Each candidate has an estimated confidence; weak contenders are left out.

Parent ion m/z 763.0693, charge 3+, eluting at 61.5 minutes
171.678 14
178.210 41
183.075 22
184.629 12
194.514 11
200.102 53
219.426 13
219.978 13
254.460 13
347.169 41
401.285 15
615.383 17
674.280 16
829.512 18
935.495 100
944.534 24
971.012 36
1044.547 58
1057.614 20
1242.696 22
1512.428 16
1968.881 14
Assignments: {"401.285": "y3", "615.383": "y5", "829.512": "y7", "944.534": "y8", "1057.614": "y9", "1242.696": "y11", "935.495": "y17^2", "971.012": "y18^2", "1044.547": "y19^2", "200.102": "b2", "347.169": "b3", "183.075": "b2-NH3"}
Candidates:
- AQFAPSEDKAANLDTIVDLLR: 90%
Modified residues: none
Elemental formula: C100H163N27O34
Calculated monoisotopic mass: 2286.1856 Da
Explained intensity: 72%
Backbone bonds with an ion: 9 of 20
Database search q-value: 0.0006
From protein: Nitrilase/cyanide hydratase and apolipoprotein N-acyltransferase (MSMEG_3347, A0QXL6)
Location: 8-28
Protein's organism: Mycolicibacterium smegmatis
Neutral mass: 2286.186 Da
Cleavage: one end was not made by the enzyme

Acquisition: Derived from Mycolicibacterium smegmatis. FLAG pull-downs were used to find interaction partners of the essential transcription factor CarD and of ApeB in Mycobacterium smegmatis. Eluates from CarD-FLAG, ApeB-FLAG and untagged wild-type strains were analysed at exponential and stationary growth phase, one run each. Digested with trypsin. Acquisition details: instrument Orbitrap Fusion Lumos, fragmentation HCD.